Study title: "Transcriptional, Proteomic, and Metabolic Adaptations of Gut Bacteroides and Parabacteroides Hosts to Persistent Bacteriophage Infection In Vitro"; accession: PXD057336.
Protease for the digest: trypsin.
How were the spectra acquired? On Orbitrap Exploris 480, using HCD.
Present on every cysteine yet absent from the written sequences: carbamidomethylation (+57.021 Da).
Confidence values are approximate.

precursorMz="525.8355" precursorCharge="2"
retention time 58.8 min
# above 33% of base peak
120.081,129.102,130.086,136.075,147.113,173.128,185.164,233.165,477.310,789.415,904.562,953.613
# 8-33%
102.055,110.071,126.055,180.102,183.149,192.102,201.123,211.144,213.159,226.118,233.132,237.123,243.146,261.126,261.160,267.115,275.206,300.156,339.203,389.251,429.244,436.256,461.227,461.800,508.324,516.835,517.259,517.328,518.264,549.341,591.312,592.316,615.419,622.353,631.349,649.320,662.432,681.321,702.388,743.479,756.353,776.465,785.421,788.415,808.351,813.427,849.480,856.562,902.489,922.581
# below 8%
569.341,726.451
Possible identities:
- PPLQLINKK, 0.99
Modifications: none; Calculated mass: 1049.6597 Da; Mass error: -3.1 ppm; Protein: Isoleucine--tRNA ligase (ileS, A0A6N2TT18); Neutral mass: 1049.656 Da; Cleavage: one end was not made by the enzyme; Residues the ladder does not order: none
Peak assignments: 129.102 y1-H2O | 130.086 y1-NH3 | 147.113 y1 | 275.206 y2 | 339.203 int(PLQ) | 389.251 y3 | 436.256 b4 | 477.310 y8 2+ | 516.835 prec-H2O 2+ | 517.328 prec-NH3 2+ | 549.341 b5 | 615.419 y5 | 662.432 b6 | 726.451 y6-NH3 | 743.479 y6 | 776.465 b7 | 856.562 y7 | 904.562 b8 | 953.613 y8